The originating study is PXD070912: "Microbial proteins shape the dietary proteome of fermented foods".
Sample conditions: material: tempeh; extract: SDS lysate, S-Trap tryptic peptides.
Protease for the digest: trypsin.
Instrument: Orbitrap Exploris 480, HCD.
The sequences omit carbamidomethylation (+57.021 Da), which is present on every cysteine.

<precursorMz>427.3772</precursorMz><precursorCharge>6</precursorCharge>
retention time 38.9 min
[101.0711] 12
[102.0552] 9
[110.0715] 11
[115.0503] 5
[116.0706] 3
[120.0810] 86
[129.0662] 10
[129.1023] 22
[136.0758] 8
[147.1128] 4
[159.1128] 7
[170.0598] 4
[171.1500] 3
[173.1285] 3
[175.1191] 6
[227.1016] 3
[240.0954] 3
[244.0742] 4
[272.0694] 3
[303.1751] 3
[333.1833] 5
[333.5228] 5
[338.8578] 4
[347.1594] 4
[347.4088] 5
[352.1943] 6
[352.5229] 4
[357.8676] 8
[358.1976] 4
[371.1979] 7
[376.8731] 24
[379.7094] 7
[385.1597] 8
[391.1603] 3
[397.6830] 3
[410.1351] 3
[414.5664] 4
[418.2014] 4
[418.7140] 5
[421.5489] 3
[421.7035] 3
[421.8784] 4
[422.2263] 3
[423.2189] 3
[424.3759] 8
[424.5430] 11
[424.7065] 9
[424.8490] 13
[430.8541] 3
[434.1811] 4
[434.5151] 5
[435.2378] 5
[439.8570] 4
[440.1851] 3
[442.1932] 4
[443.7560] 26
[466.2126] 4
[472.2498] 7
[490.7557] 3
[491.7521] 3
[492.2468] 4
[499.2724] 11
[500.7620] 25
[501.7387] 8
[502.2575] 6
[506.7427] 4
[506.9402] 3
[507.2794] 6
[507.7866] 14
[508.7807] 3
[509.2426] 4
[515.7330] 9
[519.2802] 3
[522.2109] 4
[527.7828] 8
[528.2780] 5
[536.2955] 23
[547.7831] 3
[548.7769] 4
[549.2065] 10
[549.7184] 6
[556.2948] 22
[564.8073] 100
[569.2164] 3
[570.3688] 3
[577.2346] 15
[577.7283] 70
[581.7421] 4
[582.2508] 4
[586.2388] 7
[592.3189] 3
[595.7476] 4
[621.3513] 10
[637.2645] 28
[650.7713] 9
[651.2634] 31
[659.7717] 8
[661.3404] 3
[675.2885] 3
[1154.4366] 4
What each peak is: 147.1128 = y1 +K | 570.3688 = y5 | 443.7560 = y7(2+) +CR | 507.7866 = y8(2+) +Q | 338.8578 = y8(3+) | 536.2955 = y9(2+) +G | 357.8676 = y9(3+) | 564.8073 = y10(2+) +G | 376.8731 = y10(3+) | 621.3513 = y11(2+) +I | 414.5664 = y11(3+) | 586.2388 = b10(2+) | 391.1603 = b10(3+) | 659.7717 = b11(2+) +F | 440.1851 = b11(3+) | 129.1023 = y1-H2O | 435.2378 = y7-NH3(2+) | 499.2724 = y8-NH3(2+) | 527.7828 = y9-NH3(2+) | 556.2948 = y10-NH3(2+) | 272.0694 = b2-NH3 | 240.0954 = b4-H2O(2+) | 549.2065 = b9-NH3(2+) | 1154.4366 = b10-NH3 | 577.2346 = b10-H2O(2+) | 577.7283 = b10-NH3(2+) | 650.7713 = b11-H2O(2+) | 651.2634 = b11-NH3(2+) | 101.0711 = a1 | 424.3759 = prec-H2O(6+) | 424.5430 = prec-NH3(6+) | 115.0503 = internal-GG | 110.0715 = H immonium | 120.0810 = F immonium | 424.7065 = prec-NH3(6+) M+1
Match: QCAHVCRSDGFIGGQCRGPLRK (prob. 0.90)
Formula: C104H171N39O31S3; Theoretical neutral mass: 2558.2165 Da; Mass error: +1.2 ppm; Share of listed intensity explained: 63%; Bonds covered: 8 of 21; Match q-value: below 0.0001